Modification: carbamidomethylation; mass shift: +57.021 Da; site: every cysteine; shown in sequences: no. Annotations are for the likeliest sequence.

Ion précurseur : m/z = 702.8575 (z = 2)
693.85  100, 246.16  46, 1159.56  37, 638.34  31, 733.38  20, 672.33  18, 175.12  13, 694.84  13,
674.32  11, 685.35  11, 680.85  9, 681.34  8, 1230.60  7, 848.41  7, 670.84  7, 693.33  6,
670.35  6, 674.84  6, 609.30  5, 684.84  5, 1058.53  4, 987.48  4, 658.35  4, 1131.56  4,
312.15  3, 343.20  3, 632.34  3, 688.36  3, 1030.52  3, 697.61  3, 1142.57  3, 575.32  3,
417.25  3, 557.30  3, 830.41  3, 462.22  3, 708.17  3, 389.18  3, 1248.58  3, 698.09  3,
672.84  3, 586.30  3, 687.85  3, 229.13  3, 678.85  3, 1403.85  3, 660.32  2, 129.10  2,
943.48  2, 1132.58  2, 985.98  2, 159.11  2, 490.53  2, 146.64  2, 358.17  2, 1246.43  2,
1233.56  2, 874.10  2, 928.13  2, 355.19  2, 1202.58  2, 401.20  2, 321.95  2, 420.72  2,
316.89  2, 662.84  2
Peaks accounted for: 175.12 = y(1) | 246.16 = y(2) | 575.32 = y(5) | 632.34 = y(6) | 733.38 = y(7) | 848.41 = y(8) | 638.34 = y(12)^2+ | 401.20 = b(4) | 557.30 = b(5) | 672.33 = b(6) | 830.41 = b(8) | 943.48 = b(9) | 1030.52 = b(10) | 1159.56 = b(11) | 1230.60 = b(12) | 229.13 = y(2)-NH3 | 358.17 = y(3)-NH3 | 987.48 = y(9)-NH3 | 1058.53 = y(10)-NH3 | 586.30 = y(11)-NH3^2+ | 312.15 = b(3)-H2O | 1131.56 = a(11) | 693.85 = precursor-H2O^2+
Top hit: ESLARDTGLSEAR
Probability: 0.99
Mods: none; Error: -0.0 ppm; Precursor neutral mass: 1403.700 Da

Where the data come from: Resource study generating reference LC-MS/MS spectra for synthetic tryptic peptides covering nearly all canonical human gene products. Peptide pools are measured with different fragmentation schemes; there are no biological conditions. Sample details: run type: standard. Fragmentation mode: HCD. No biological sample was used; the peptides were synthesised.